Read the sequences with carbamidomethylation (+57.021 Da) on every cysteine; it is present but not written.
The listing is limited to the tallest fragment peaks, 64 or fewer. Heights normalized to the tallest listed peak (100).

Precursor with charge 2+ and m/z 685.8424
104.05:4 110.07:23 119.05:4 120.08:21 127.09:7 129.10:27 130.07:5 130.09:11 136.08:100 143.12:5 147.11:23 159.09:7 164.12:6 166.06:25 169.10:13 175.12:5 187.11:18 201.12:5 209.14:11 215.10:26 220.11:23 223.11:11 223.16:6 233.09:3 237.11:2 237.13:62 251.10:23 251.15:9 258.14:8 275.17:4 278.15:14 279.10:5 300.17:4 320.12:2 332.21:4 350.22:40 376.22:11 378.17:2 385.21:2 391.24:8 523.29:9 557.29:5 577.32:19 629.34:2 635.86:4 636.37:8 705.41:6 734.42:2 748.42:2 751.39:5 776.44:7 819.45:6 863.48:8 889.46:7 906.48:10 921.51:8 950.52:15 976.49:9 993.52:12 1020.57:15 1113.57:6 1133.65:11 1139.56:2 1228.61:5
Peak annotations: 104.05 (M immonium), 129.10 (y1-H2O), 130.09 (y1-NH3), 136.08 (Y immonium), 147.11 (y1), 159.09 (W immonium), 187.11 (a2), 215.10 (b2), 278.15 (y2), 378.17 (b3), 391.24 (y3), 577.32 (y4), 748.42 (y5), 819.45 (y6), 889.46 (y7-NH3), 906.48 (y7), 976.49 (y8-NH3), 993.52 (y8), 1139.56 (y9-NH3)
Suggested sequence: VDYSSAK[Carbamyl]WLMK
Probability correct: 90%
Molecular formula: C62H95N15O18S | Intensity explained: 40% | Bond coverage: 9 of 10 | From protein: Myosin motor domain-containing protein (DPMN_026642, A0A9D4RDQ0) | Residues: 481-491 | Organism: Dreissena polymorpha | Neutral mass: 1369.670 Da | Order taken from the database: V1-D2

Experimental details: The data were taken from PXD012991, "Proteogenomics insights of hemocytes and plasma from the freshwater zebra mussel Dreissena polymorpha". In terms of species, the sample is from Dreissena polymorpha. Proteins were subjected to digestion with trypsin. The mass spectrometer was Q Exactive.